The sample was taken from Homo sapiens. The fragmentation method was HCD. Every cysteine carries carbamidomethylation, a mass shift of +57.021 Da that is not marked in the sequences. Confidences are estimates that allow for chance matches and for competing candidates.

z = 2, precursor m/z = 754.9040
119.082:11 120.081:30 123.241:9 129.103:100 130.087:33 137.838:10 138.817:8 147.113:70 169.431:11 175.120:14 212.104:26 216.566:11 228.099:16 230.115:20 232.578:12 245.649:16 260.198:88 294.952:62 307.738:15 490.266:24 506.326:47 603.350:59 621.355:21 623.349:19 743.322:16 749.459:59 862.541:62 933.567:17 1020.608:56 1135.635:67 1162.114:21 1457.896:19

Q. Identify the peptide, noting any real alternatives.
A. GSTQDSAIKDFVLK
Assignment confidence: 0.99
Also possible: nothing close

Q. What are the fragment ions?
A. immonium F 120.08; y1-H2O 129.10; y1-NH3 130.09; y1 147.11; int. TQ-H2O 212.10; b3-H2O 228.10; int. TQ 230.12; y2 260.20; int. KDFV 490.27; y4 506.33; y5-H2O 603.35; y5 621.36; y11-H2O 2+ 623.35; b8-NH3 743.32; y6 749.46; y7 862.54; y8 933.57; y9 1020.61; y10 1135.64

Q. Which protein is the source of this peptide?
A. Protein disulfide-isomerase A4 (PDIA4, P13667), residues 378 to 391.

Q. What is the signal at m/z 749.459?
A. It is y6 at m/z 749.459: the last 6 residues (KDFVLK), charge 1+.

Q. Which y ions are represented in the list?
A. y1, y2, y4, y5, y6, y7, y8, y9 and y10.

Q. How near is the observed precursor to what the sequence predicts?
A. Calc. m/z 754.9014, error +3.5 ppm.